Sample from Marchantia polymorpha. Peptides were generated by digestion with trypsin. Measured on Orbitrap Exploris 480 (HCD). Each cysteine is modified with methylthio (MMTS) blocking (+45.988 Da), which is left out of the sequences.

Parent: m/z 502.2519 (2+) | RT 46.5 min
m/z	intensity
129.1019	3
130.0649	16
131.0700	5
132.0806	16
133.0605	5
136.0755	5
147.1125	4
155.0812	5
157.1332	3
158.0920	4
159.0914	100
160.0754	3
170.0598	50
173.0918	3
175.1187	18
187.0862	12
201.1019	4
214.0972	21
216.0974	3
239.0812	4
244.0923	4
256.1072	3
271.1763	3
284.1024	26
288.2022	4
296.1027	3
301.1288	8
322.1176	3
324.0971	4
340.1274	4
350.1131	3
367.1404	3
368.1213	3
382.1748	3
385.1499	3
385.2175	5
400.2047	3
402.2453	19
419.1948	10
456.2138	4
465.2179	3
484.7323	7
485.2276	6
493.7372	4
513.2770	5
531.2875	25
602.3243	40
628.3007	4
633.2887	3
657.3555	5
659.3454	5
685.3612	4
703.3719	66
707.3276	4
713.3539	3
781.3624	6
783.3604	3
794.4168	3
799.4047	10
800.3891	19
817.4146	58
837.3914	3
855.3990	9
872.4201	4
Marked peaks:
155.0812 int TA-H2O
158.0920 y1-NH3
159.0914 immonium W
173.0918 int TA
175.1187 y1
216.0974 int NT
244.0923 int EN
271.1763 y2-NH3
284.1024 b2-NH3
288.2022 y2
301.1288 b2
385.1499 b3-NH3
385.2175 y3-NH3
400.2047 y7-H2O++
402.2453 y3
493.7372 p-NH3++
513.2770 y4-H2O
531.2875 y4
602.3243 y5
685.3612 y6-H2O
703.3719 y6
799.4047 y7-H2O
800.3891 y7-NH3
817.4146 y7
Peptide call: WNTAENLR
Probability correct: 0.99
Mods: none
Chemical formula: C43H66N14O14
Theoretical neutral mass: 1002.4883 Da
Matched intensity: 63%
Bond coverage: 7 of 7
Residues the ladder does not order: none